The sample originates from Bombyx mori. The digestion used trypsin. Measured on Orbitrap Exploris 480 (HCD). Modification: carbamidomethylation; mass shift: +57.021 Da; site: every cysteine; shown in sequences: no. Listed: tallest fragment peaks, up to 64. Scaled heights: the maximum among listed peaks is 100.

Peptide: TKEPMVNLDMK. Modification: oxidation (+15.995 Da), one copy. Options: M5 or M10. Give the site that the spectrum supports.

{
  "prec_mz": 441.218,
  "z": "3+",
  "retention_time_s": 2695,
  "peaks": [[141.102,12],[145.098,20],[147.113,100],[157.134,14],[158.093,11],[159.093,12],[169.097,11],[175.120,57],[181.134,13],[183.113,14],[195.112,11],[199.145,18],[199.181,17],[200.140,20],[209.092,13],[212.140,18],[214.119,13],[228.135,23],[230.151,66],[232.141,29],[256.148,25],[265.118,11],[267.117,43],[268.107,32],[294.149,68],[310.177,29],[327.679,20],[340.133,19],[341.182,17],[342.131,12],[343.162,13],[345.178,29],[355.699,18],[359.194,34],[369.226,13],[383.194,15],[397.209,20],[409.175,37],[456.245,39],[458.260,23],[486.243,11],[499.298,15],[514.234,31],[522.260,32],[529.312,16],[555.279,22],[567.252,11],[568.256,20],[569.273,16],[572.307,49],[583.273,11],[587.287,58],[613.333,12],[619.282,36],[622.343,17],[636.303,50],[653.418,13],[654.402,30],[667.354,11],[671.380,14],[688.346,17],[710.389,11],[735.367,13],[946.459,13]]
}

Checked against y2 at 294.149, b5 at 587.287 and y5 at 636.303: M10 fits, no fit for M5. site: M10 | peptide: TKEPMVNLDM(+15.99)K.

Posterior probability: 90%
Fragment annotation:
| m/z | ion |
|---|---|
| 147.113 | y1 |
| 294.149 | y2 |
| 409.175 | y3 |
| 522.260 | y4 |
| 636.303 | y5 |
| 735.367 | y6 |
| 230.151 | b2 |
| 359.194 | b3 |
| 456.245 | b4 |
| 587.287 | b5 |
| 345.178 | y3-CH4SO |
| 458.260 | y4-CH4SO |
| 572.307 | y5-CH4SO |
| 619.282 | y5-NH3 |
| 212.140 | b2-H2O |
| 341.182 | b3-H2O |
| 569.273 | b5-H2O |
| 343.162 | internal-NLD |
| 486.243 | internal-KEPM |